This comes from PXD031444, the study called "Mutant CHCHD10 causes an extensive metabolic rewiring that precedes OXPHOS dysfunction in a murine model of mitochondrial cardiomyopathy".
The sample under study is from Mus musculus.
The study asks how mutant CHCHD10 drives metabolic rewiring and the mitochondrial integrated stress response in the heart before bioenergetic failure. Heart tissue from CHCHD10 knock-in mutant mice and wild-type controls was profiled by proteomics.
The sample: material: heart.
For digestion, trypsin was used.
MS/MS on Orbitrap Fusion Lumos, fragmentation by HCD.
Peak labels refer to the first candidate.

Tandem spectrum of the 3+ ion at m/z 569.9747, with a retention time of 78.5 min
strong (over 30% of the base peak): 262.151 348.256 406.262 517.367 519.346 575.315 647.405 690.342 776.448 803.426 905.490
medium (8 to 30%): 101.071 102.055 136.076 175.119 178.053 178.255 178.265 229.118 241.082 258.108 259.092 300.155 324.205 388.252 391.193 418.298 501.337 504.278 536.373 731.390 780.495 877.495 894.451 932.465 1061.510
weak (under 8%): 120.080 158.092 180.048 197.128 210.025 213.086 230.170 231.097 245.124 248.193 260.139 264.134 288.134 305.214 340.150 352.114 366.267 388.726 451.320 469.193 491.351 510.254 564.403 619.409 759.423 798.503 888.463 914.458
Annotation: [(175.119, "y1"), (262.151, "y2"), (391.193, "y3"), (504.278, "y4"), (575.315, "y5"), (690.342, "y6"), (803.426, "y7"), (932.465, "y8"), (1061.510, "y9"), (406.262, "b1"), (519.346, "b2"), (647.405, "b3"), (776.448, "b4"), (905.490, "b5"), (158.092, "y1-NH3"), (245.124, "y2-NH3"), (914.458, "y8-H2O"), (501.337, "b2-H2O"), (759.423, "b4-NH3"), (888.463, "b5-NH3"), (491.351, "a2"), (619.409, "a3"), (877.495, "a5"), (229.118, "int(ID)"), (231.097, "int(EE-CO)"), (241.082, "int(EE-H2O)"), (258.108, "int(QE)"), (259.092, "int(EE)"), (300.155, "int(IDA)"), (101.071, "Imm-Q"), (102.055, "Imm-E"), (305.214, "cleaved tag")]
Peptide call: (+304.21)-TLQEEIDALESR
Reliability: 0.99
Mass error: +0.7 ppm | Intensity explained: 70% | Bonds covered: 11 of 11 | Protein: Prefoldin subunit 4 (Pfdn4, Q3UWL8) | Residues: 93-104 | Taxon: Mus musculus | Measured neutral mass: 1706.902 Da | Stretches of unproven order: none